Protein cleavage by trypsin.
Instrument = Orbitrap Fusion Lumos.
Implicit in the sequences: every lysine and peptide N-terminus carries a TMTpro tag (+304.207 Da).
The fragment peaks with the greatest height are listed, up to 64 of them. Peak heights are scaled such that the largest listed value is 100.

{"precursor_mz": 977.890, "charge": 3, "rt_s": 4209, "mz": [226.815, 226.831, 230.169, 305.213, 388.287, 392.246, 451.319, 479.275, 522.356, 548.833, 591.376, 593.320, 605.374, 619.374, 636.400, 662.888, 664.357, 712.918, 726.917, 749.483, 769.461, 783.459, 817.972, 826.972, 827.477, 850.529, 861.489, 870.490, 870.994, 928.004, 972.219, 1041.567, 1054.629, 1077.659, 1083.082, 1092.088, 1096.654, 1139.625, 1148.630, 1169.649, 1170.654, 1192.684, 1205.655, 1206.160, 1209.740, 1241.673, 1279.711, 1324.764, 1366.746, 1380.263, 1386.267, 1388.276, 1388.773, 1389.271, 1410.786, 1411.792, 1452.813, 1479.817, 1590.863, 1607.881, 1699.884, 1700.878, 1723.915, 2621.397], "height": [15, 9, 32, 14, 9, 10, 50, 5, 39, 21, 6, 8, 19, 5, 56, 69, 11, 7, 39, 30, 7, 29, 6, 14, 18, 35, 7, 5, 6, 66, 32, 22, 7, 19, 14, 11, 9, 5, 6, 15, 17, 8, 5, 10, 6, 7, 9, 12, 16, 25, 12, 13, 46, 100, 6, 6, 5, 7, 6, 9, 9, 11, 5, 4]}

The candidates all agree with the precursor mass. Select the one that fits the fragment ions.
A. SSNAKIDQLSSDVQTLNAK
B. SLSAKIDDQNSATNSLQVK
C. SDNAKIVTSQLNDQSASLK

Answer: A
b and y ions that find a matching peak: 30 for A, 3 for B and 5 for C.

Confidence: very strong
Peak annotations: [(305.213, "tag ion"), (392.246, "b1"), (451.319, "y1"), (479.275, "b2"), (522.356, "y2"), (548.833, "b5^2"), (593.320, "b3"), (605.374, "b6^2"), (619.374, "y3-NH3"), (636.400, "y3"), (662.888, "b7^2"), (664.357, "b4"), (726.917, "b8^2"), (749.483, "y4"), (783.459, "b9^2"), (817.972, "b10-H2O^2"), (826.972, "b10^2"), (827.477, "b10^2 M+1"), (850.529, "y5"), (861.489, "b11-H2O^2"), (870.490, "b11^2"), (870.994, "b11^2 M+1"), (928.004, "b12^2"), (972.219, "p-NH3^3"), (1041.567, "b14^2"), (1077.659, "y7"), (1083.082, "b15-H2O^2"), (1092.088, "b15^2"), (1096.654, "b5"), (1139.625, "b16-H2O^2"), (1148.630, "b16^2"), (1192.684, "y8"), (1205.655, "b17^2"), (1206.160, "b17^2 M+1"), (1209.740, "b6"), (1279.711, "y9"), (1324.764, "b7"), (1366.746, "y10"), (1479.817, "y11"), (1590.863, "y12-NH3"), (1607.881, "y12")]